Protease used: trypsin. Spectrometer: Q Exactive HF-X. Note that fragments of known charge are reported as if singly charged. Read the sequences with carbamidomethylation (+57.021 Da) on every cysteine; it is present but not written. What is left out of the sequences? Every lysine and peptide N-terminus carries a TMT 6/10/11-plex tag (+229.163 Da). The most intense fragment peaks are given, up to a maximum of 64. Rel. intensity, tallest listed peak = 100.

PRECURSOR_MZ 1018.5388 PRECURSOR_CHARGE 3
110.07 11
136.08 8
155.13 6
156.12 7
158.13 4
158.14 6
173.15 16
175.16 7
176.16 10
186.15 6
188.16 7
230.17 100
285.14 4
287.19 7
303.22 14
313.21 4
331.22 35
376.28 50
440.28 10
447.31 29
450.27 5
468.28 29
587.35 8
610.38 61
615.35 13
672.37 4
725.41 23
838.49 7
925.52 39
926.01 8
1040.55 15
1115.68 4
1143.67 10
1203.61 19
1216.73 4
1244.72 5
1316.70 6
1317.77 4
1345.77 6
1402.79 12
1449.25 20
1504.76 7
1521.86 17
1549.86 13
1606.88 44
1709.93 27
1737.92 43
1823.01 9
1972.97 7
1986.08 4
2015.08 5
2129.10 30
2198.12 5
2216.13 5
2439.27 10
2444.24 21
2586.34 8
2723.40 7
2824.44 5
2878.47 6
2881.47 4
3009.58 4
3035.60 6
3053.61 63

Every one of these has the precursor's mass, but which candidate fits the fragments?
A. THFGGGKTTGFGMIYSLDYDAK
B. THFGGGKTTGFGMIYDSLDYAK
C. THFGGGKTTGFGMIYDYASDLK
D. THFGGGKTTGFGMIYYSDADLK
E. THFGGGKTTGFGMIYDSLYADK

THFGGGKTTGFGMIYDSLDYAK, listed as B. The counts of b and y ions that match are 22 for A, 28 for B, 22 for C, 20 for D and 25 for E.

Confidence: secure
Matched peaks:
y1+ 376.28
y2+ 447.31
y3+ 610.38
y4+ 725.41
y5+ 838.49
y6+ 925.52
y7+ 1040.55
y8+ 1203.61
y9+ 1316.70
y11+ 1504.76
y19+ 2439.27
y20+ 2586.34
y21+ 2723.40
b1+ 331.22
b2+ 468.28
b3+ 615.35
b4+ 672.37
b7+ 1143.67
b8+ 1244.72
b9+ 1345.77
b10+ 1402.79
b11+ 1549.86
b12+ 1606.88
b13+ 1737.92
b14++ 926.01
b16+ 2129.10
b17+ 2216.13
b19+ 2444.24
b2-H2O+ 450.27
b17-H2O+ 2198.12
a1+ 303.22
a2+ 440.28
a3+ 587.35
a7+ 1115.68
a8+ 1216.73
a9+ 1317.77
a11+ 1521.86
a13+ 1709.93
prec+ 3053.61
int(HF) 285.14
imm(H) 110.07
imm(Y) 136.08
tag ion 230.17